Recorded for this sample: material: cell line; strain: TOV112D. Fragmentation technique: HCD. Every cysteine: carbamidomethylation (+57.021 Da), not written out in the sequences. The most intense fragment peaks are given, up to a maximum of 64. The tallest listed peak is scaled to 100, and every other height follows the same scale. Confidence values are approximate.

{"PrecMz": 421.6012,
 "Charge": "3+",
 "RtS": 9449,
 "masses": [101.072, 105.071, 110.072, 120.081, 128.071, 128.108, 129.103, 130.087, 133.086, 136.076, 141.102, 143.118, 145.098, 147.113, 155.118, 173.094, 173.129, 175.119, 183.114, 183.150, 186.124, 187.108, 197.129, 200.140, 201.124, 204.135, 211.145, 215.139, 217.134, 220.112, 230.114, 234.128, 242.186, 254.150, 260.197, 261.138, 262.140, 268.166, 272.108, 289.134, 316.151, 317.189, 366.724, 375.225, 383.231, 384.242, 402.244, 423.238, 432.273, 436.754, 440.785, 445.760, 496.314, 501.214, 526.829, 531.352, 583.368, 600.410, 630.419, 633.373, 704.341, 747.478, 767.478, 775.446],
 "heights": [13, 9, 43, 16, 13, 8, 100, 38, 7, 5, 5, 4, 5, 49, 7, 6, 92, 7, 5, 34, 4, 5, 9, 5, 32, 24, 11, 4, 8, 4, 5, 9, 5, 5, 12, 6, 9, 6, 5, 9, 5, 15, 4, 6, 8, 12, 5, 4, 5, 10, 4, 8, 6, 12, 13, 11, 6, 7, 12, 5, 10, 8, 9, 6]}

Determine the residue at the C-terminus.
It is lysine (K).

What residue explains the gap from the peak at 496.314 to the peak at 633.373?
Observed 137.059, residue mass 137.059, matched to histidine (H).

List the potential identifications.
PLTALHVASLIK, 0.99

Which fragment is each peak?
110.072 = H immonium, 129.103 = y1-H2O+, 130.087 = y1-NH3+, 147.113 = y1+, 183.150 = a2+, 211.145 = b2+, 242.186 = y2-H2O+, 260.197 = y2+, 317.189 = b6++, 366.724 = b7++, 383.231 = b4+, 384.242 = y7++, 402.244 = b8++, 423.238 = internal TALH, 432.273 = y8-NH3++, 436.754 = b9-H2O++, 440.785 = y8++, 445.760 = b9++, 496.314 = b5+, 526.829 = y10++, 531.352 = y5+, 583.368 = y11++, 630.419 = y6+, 633.373 = b6+, 767.478 = y7+